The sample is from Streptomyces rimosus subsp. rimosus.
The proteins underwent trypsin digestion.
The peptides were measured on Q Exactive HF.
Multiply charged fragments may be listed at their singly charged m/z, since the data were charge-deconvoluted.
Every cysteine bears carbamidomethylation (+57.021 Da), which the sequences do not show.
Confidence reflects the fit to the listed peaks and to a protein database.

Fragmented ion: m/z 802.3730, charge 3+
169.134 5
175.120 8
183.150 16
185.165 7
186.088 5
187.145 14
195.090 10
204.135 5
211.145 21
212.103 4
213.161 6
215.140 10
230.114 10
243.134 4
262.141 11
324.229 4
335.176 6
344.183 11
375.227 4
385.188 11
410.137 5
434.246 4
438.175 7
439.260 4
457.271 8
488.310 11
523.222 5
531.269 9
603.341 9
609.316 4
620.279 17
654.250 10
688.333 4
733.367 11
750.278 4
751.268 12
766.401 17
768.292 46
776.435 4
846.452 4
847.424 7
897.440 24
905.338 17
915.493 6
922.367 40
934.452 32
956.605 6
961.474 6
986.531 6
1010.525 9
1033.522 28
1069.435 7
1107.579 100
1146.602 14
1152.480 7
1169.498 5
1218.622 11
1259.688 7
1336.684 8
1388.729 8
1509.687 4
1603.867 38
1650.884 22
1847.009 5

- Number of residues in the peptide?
  It contains 21 residues.

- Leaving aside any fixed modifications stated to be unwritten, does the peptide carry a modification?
  No reportable modification.

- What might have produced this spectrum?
  GHNETDNPGFTQPLMYDLIDK
Confidence: secure

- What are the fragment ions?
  [(262.141, "y2"), (375.227, "y3"), (488.310, "y4"), (603.341, "y5"), (766.401, "y6"), (897.440, "y7"), (1010.525, "y8"), (1107.579, "y9"), (1336.684, "y11"), (195.090, "b2"), (438.175, "b4"), (654.250, "b6"), (768.292, "b7"), (922.367, "b9"), (1069.435, "b10"), (1218.622, "y10-17"), (609.316, "y10-18^2+"), (750.278, "b7-18"), (751.268, "b7-17"), (905.338, "b9-17"), (1152.480, "b11-18"), (183.150, "int. PL-28"), (211.145, "int. PL"), (212.103, "int. NP"), (230.114, "int. TQ"), (410.137, "int. MYD"), (523.222, "int. LMYD"), (620.279, "int. PLMYD")]

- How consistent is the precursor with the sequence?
  Calculated m/z: 802.3741; error: -1.4 ppm.

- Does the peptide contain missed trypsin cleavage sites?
  There are none.

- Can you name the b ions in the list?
  b2, b4, b6, b7, b9 and b10.